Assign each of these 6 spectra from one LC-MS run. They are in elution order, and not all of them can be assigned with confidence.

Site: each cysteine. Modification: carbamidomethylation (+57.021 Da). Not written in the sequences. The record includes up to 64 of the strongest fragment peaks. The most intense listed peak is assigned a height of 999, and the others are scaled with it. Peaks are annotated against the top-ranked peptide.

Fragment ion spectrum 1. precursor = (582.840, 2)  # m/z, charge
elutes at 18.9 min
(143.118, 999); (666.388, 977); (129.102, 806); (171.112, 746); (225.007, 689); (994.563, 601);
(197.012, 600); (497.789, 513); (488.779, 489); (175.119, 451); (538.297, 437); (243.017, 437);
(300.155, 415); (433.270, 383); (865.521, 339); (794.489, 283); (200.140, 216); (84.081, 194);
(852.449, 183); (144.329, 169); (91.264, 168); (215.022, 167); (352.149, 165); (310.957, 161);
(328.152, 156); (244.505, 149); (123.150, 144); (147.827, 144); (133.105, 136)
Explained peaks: nothing assigned
Assignment: no reliable match

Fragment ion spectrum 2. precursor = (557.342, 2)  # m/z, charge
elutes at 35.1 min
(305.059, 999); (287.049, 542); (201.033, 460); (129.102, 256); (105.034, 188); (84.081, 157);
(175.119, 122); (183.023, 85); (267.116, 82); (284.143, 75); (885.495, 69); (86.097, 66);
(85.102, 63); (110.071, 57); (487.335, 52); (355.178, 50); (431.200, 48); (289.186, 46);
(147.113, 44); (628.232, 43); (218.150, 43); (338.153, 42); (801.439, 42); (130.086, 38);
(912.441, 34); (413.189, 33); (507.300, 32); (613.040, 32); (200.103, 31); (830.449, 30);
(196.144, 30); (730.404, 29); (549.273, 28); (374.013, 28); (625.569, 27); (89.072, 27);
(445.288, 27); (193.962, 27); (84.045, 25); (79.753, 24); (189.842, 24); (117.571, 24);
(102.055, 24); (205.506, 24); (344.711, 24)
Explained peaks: 84.045 is E-H2O immonium | 84.081 is K-NH3 immonium | 86.097 is L/I immonium | 102.055 is E immonium | 129.102 is y1-H2O | 130.086 is y1-NH3 | 147.113 is y1 | 218.150 is y2 | 289.186 is y3 | 445.288 is y4
Assignment: KLGEAAVRAAK
Reliability: 0.60
Also possible: anything else, 0.40

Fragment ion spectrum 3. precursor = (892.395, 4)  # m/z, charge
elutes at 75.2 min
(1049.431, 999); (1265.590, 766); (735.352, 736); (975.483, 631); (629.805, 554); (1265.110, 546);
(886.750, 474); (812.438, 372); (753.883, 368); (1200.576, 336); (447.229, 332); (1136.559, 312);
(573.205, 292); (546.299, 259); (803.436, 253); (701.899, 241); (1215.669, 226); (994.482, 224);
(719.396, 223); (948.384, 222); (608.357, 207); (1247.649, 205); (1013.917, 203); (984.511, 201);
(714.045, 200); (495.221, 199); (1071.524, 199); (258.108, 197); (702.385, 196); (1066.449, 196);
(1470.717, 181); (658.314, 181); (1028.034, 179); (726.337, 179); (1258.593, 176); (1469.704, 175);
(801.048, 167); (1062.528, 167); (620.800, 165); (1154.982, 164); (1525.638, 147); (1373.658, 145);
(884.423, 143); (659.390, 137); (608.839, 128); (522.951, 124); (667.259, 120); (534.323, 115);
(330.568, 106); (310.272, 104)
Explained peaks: nothing assigned
Assignment: no reliable match

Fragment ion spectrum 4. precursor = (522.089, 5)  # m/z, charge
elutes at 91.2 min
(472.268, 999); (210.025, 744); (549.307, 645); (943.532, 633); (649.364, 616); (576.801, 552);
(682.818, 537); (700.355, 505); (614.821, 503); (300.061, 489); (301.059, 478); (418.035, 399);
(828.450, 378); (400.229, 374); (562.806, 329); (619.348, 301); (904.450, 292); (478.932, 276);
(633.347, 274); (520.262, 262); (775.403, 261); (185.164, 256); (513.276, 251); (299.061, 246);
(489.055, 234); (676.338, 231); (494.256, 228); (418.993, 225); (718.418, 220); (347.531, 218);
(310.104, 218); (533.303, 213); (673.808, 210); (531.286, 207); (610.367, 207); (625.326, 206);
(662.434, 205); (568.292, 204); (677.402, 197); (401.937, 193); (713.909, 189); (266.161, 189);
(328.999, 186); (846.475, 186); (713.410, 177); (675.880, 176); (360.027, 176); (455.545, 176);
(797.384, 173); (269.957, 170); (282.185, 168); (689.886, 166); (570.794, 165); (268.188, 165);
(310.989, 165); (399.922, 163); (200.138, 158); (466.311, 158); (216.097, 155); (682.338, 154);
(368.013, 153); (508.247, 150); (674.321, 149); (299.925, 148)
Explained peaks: nothing assigned
Assignment: no reliable match

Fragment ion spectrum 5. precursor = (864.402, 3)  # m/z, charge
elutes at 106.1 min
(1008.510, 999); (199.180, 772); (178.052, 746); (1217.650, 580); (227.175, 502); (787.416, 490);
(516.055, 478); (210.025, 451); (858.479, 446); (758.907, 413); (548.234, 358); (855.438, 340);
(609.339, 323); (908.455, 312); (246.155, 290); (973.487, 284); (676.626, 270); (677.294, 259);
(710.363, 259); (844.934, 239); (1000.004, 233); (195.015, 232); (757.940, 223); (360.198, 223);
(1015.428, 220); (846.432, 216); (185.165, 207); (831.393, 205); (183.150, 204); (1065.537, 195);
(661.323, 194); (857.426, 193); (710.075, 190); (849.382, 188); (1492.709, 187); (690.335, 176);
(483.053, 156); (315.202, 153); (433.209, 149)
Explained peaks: nothing assigned
Assignment: no confident match

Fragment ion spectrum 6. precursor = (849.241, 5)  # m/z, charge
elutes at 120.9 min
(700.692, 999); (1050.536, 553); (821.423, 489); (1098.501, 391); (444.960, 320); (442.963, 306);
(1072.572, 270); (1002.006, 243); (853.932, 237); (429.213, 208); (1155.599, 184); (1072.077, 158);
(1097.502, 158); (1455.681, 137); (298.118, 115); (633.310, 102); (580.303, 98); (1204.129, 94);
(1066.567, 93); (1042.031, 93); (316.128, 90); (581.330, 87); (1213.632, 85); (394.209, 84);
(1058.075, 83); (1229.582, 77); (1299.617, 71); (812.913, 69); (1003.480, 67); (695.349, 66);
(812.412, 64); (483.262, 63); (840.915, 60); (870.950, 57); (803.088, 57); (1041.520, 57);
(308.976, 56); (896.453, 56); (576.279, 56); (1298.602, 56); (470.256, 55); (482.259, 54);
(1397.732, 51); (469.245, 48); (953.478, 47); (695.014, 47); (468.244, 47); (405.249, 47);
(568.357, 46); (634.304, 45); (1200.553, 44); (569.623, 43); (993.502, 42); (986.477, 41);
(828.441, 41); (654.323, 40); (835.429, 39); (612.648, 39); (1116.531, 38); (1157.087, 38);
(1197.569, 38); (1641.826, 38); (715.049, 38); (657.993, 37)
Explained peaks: nothing assigned
Assignment: unassigned

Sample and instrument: Species listed for the study: Homo sapiens and Mus musculus. Cleaved with trypsin. Data were collected on Q Exactive.